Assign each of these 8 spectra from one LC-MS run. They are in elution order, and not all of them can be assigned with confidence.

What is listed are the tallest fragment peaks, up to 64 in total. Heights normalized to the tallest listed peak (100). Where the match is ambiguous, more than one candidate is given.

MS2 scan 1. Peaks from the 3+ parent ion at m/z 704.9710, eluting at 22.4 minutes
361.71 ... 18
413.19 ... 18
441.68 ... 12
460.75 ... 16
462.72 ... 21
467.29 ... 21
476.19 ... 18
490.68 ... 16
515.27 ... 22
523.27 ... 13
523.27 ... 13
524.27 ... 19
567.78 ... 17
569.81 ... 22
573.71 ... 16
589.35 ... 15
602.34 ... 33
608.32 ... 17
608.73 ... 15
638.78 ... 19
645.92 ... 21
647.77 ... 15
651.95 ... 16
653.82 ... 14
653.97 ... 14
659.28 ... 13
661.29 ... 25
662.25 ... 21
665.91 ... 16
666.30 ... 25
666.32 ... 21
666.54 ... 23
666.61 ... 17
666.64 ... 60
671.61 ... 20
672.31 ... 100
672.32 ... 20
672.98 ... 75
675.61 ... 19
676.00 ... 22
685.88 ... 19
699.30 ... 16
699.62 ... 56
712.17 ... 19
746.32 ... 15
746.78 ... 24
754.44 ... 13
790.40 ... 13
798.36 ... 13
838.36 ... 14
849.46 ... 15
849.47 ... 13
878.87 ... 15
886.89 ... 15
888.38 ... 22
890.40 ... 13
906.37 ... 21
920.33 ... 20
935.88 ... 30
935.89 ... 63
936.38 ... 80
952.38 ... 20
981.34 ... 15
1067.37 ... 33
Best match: no reliable match
Observed mass: 2111.891 Da

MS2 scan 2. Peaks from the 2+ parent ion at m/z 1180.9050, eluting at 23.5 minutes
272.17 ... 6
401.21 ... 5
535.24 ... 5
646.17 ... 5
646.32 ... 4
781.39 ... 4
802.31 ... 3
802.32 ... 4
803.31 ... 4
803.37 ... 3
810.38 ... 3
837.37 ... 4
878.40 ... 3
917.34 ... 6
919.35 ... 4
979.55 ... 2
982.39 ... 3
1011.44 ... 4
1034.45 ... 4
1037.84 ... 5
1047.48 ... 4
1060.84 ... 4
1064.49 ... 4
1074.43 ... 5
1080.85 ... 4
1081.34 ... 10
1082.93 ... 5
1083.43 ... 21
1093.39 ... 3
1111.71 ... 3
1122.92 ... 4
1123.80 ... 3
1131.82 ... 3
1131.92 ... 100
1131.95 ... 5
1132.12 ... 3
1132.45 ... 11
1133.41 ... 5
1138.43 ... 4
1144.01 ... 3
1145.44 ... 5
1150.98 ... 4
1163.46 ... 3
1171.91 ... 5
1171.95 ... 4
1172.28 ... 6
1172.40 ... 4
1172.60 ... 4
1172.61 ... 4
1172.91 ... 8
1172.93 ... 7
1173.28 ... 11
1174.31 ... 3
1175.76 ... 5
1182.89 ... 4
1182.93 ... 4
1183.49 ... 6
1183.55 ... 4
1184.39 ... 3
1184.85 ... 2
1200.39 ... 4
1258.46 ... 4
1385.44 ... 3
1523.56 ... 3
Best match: LSSSDRYS[Phospho]DAS[Phospho]DDSFS[Phospho]EPR
Confidence: unlikely
Alternative assignments: LSSSDRYS[Phospho]DAS[Phospho]DDS[Phospho]FSEPR (unlikely)
Observed mass: 2359.795 Da
Assignments under the best match: 272.17: y2+ | 401.21: y3+ | 802.31: y6+ | 917.34: y7+ | 1385.44: y11+ | 1080.85: y17++ | 646.32: b6+ | 878.40: b8-H3PO4+ | 1145.44: b10-NH3+ | 1131.92: prec-H3PO4++ | 1171.91: prec-H2O++ | 1172.40: prec-NH3++ | 1172.91: prec-NH3++ isotope

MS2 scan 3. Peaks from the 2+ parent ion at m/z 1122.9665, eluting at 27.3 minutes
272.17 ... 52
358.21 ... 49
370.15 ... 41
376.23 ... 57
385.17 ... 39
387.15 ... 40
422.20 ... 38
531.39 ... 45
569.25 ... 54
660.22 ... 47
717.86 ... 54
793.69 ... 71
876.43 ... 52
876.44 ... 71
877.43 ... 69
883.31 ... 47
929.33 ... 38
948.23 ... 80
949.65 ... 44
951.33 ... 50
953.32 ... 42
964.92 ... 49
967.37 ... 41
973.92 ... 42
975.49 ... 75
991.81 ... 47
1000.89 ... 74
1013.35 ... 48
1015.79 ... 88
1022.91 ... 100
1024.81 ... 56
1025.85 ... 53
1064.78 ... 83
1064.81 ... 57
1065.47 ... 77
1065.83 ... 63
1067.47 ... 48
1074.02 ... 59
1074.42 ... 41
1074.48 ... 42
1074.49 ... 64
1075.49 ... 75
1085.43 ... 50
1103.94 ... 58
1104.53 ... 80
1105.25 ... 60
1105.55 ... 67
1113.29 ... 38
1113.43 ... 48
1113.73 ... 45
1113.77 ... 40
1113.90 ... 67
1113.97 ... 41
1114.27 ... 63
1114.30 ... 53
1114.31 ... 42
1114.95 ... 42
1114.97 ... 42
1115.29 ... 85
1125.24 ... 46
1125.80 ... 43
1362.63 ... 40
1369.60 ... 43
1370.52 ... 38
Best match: T[Phospho]VQEESEEEEVDETGVEVK
Confidence: unlikely
Alternative assignments: TVQEES[Phospho]EEEEVDETGVEVK (unlikely)
Observed mass: 2243.918 Da
Assignments under the best match: 876.43: y8+ | 975.49: y9+ | 1104.53: y10+ | 1362.63: y12+ | 883.31: b7+ | 973.92: y17-H2O++ | 569.25: b5-H3PO4+ | 1113.97: prec-H2O++

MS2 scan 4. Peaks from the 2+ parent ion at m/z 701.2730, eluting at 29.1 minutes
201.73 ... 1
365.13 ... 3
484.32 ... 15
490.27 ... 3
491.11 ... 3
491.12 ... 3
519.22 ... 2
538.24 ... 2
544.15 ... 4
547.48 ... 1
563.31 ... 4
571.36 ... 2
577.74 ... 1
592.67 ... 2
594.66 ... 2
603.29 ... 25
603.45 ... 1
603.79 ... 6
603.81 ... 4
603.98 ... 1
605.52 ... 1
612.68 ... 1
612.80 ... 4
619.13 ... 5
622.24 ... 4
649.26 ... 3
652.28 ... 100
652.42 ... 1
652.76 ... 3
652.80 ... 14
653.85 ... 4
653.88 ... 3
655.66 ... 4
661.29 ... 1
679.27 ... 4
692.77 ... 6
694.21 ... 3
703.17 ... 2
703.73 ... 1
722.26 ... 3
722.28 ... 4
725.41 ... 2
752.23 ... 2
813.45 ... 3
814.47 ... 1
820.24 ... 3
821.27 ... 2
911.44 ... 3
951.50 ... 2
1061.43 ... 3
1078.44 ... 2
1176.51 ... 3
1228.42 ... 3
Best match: S[Phospho]RS[Phospho]PYS[Phospho]PVLR
Confidence: possible
Alternative assignments: S[Phospho]RS[Phospho]PY[Phospho]SPVLR (unlikely)
Observed mass: 1400.531 Da
Assignments under the best match: 484.32: y4+ | 911.44: y7+ | 1078.44: y8+ | 491.11: b3+ | 813.45: y7-H3PO4+ | 820.24: b6-H3PO4+ | 652.28: prec-H3PO4++ | 692.77: prec-NH3++

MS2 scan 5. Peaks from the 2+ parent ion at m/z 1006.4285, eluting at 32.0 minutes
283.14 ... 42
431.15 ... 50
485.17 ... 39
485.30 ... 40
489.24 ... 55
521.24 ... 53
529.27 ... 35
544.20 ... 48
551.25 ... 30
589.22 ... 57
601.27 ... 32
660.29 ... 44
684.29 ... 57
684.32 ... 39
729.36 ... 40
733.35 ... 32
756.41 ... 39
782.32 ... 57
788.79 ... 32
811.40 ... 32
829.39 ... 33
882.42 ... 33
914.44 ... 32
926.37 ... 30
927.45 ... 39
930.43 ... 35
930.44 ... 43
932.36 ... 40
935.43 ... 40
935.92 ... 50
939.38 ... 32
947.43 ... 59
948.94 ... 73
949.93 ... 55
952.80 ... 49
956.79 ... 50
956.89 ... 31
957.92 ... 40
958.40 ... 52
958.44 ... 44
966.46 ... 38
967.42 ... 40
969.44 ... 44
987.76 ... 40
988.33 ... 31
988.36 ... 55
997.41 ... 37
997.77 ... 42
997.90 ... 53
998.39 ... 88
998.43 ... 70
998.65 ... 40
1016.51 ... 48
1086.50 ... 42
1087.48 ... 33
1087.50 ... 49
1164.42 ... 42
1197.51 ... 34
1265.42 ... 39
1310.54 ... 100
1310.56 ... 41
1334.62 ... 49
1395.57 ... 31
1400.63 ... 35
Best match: NGN[Deamidated]TNSLNLSS[Phospho]PNPMENK
Confidence: unlikely
Alternative assignments: N[Deamidated]GNTNSLNLSS[Phospho]PNPMENK (unlikely); NGNTN[Deamidated]SLNLSS[Phospho]PNPMENK (unlikely)
Observed mass: 2010.842 Da
Assignments under the best match: 521.24: y4+ | 829.39: y7+ | 1310.54: y11+ | 589.22: b6+ | 601.27: y5-NH3+ | 485.17: b5-NH3+ | 684.29: b7-H2O+ | 997.41: prec-H2O++ | 997.90: prec-NH3++ | 998.39: prec-NH3++ isotope

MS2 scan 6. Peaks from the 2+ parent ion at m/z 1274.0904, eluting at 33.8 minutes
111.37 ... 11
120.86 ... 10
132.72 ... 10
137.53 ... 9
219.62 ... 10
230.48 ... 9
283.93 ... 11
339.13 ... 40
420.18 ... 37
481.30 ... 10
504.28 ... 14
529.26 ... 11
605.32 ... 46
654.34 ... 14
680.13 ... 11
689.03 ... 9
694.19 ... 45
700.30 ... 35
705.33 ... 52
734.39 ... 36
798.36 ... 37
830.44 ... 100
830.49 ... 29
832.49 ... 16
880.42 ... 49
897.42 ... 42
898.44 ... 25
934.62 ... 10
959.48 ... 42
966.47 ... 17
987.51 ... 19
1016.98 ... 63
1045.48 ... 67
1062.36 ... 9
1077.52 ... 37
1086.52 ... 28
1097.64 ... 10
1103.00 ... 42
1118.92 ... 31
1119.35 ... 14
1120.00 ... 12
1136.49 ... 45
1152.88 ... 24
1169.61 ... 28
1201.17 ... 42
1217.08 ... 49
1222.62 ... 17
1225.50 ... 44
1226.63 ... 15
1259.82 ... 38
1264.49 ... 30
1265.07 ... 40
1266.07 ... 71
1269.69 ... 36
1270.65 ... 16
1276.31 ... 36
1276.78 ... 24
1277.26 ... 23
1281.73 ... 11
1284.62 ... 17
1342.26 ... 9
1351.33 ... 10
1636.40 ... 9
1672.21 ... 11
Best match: DGAVN[Deamidated]GPS[Phospho]VVGDQTPIEPQTSIER
Confidence: possible
Alternative assignments: DGAVNGPS[Phospho]VVGDQTPIEPQTSIER picked at isotope +1 (unlikely); DGAVNGPSVVGDQT[Phospho]PIEPQTSIER picked at isotope +1 (unlikely)
Observed mass: 2546.166 Da
Assignments under the best match: 504.28: y4+ | 605.32: y5+ | 830.44: y7+ | 959.48: y8+ | 1169.61: y10+ | 1270.65: y11+ | 1016.98: y18++ | 1045.48: y19++ | 1103.00: y20++ | 1265.07: prec-H2O++

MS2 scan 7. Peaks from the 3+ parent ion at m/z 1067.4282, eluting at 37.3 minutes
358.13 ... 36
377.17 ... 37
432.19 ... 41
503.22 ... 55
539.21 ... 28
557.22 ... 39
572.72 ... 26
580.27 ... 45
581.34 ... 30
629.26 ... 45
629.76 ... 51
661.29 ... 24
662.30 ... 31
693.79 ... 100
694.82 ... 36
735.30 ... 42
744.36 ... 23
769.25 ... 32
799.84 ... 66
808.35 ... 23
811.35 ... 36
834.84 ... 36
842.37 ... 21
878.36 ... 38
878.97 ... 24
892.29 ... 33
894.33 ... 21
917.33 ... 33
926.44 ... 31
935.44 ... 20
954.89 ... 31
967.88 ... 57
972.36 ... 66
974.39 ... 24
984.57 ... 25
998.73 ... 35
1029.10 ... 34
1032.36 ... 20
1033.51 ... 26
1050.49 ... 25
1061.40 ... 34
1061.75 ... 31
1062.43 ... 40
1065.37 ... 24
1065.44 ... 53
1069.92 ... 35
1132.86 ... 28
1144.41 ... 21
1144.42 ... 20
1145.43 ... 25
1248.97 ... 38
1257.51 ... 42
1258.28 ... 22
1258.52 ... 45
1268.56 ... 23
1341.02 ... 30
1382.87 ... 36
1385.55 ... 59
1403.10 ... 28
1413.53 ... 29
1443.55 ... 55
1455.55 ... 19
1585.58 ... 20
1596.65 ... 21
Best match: RGS[Phospho]DASDFDLLETQSAC[Carbamidomethyl]SDTSESSAAGGQGN
Confidence: possible
Alternative assignments: RGSDAS[Phospho]DFDLLETQSAC[Carbamidomethyl]SDTSESSAAGGQGN (possible)
Species: Homo sapiens
Observed mass: 3199.263 Da
Assignments under the best match: 432.19: y5+ | 503.22: y6+ | 661.29: y8+ | 1065.44: y12+ | 1585.58: y17+ | 769.25: b7+ | 1144.42: b10+ | 572.72: b10++ | 1257.51: b11+ | 629.26: b11++ | 693.79: b12++ | 808.35: b14++ | 1413.53: b27++ | 358.13: y4-NH3+ | 557.22: y7-NH3+ | 580.27: b11-H3PO4++ | 735.30: b13-H2O++ | 799.84: b14-NH3++ | 878.36: b16-H2O++ | 1341.02: b25-NH3++ | 1061.40: prec-H2O+++ | 1061.75: prec-NH3+++ | 1145.43: b10+ isotope | 1258.52: b11+ isotope

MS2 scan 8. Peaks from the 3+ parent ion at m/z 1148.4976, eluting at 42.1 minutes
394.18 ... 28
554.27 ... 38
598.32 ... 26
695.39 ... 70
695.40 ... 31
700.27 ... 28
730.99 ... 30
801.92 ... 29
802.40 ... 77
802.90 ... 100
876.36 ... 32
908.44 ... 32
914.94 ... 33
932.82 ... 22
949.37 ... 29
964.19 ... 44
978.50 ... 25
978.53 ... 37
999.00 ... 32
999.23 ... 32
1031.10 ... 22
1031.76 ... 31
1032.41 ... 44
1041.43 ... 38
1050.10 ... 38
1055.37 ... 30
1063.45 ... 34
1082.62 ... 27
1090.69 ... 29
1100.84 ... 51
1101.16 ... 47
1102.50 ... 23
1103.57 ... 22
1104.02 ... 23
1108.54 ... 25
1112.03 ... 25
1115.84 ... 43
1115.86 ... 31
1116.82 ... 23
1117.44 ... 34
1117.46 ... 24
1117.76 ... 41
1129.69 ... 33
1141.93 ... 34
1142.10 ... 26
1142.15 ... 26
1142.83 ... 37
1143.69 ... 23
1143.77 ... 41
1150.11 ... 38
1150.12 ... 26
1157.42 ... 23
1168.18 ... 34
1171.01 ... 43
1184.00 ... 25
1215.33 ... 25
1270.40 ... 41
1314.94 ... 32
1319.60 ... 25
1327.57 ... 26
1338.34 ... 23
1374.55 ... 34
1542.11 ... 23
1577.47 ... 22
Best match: DPDSNPYSLLDTS[Phospho]EPEPPVDSEPGEPPPASAR picked at isotope +1
Confidence: unlikely
Alternative assignments: DPDSNPYSLLDTSEPEPPVDS[Phospho]EPGEPPPASAR picked at isotope +1 (unlikely); DPDSNPYS[Phospho]LLDTSEPEPPVDSEPGEPPPASAR picked at isotope +1 (unlikely); DPDSNPY[Phospho]SLLDTSEPEPPVDSEPGEPPPASAR picked at isotope +1 (unlikely)
Observed mass: 3442.471 Da (M+1 peak)
Assignments under the best match: 598.32: y6+ | 695.39: y7+ | 978.50: y10+ | 554.27: y11++ | 914.94: y18++ | 1171.01: y22++ | 1102.50: b10+ | 1142.15: prec-H2O+++

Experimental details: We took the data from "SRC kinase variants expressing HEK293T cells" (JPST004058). In terms of species, the sample is from Homo sapiens. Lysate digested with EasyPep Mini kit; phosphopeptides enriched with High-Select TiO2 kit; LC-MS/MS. Sample details: strain: HEK293T; material: cell lysate; extract: TiO2 phosphopeptide enrichment; genotype: GFP only (control). Enzyme: trypsin.